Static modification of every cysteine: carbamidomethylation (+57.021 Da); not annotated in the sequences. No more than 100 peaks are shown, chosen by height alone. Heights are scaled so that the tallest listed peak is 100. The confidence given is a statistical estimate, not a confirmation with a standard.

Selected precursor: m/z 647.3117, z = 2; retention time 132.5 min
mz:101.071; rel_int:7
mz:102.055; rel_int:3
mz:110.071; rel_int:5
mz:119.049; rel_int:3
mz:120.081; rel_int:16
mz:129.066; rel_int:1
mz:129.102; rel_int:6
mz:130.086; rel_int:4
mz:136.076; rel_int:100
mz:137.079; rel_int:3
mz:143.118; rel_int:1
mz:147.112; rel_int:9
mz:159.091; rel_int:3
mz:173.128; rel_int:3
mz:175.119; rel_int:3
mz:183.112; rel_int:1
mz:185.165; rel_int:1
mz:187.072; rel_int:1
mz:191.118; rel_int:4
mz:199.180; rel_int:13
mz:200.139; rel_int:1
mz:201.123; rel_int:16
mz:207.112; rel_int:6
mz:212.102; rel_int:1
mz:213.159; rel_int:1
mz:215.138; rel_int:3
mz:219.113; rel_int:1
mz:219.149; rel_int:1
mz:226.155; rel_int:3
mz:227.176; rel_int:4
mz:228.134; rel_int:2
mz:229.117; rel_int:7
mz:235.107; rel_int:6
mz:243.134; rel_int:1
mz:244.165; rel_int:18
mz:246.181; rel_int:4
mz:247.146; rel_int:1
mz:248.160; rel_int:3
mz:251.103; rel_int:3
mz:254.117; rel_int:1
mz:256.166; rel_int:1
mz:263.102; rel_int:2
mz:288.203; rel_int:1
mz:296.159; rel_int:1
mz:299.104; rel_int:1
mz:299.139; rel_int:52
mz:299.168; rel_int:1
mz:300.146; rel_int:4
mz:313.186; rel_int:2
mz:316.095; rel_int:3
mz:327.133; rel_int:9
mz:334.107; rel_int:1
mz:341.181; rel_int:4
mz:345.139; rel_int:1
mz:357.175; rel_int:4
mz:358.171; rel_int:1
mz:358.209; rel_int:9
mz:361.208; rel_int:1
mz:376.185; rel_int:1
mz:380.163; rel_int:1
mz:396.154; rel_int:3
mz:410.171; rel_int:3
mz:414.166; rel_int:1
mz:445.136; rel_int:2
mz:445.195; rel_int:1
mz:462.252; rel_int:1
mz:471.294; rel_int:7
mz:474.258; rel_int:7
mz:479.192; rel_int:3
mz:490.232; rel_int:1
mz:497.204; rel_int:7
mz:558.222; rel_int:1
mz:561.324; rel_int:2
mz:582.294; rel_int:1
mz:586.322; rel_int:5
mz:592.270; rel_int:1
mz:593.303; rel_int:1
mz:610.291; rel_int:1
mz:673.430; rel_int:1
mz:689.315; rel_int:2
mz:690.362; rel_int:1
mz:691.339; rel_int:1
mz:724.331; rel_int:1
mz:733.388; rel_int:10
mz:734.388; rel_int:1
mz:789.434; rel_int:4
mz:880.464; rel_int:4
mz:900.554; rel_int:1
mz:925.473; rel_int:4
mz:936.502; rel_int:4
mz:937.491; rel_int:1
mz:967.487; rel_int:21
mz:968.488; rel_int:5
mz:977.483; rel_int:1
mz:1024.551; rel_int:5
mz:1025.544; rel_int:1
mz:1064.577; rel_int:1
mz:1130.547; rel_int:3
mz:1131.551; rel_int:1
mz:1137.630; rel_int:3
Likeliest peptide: YYSFFDLNPK (prob. 99%)
Bonds covered: 9 of 9 | Measured neutral mass: 1292.609 Da | Order not shown by the fragments: none
Peak annotations: 136.076 immonium Y, 299.139 a2, 967.487 y8, 244.165 y2, 120.081 immonium F, 201.123 internal DL-CO, 733.388 y6, 147.112 y1, 358.209 y3, 327.133 b2, 471.294 y4, 229.117 internal DL, 497.204 internal SFFD, 129.102 y1-H2O, 235.107 internal SF, 207.112 internal SF-CO, 586.322 y5, 968.488 y8 isotope, 130.086 y1-NH3, 341.181 y3-NH3, 880.464 y7, 226.155 y2-H2O, 137.079 immonium Y isotope, 396.154 b3-H2O, 251.103 internal YS, 410.171 internal FFD, 1130.547 y9, 263.102 internal FD, 228.134 internal LN, 414.166 b3, 734.388 y6 isotope, 376.185 internal FDL, 1131.551 y9 isotope, 490.232 internal FDLN, 212.102 internal NP, 200.139 internal LN-CO
Another precursor seems to contribute: LLEGM(ox)ELIVSQVHPETK/3 at m/z 647.01, with 227.176 b2, 248.160 y2, 474.258 y4, 689.315 b6, 925.473 y8, 1137.630 y10

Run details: The analysed material came from Homo sapiens. The sample: material: tumor tissue; clinical group: adamantinomatous craniopharyngioma. The peptides come from proteins digested with trypsin. Acquisition details: instrument Q Exactive Plus, fragmentation HCD.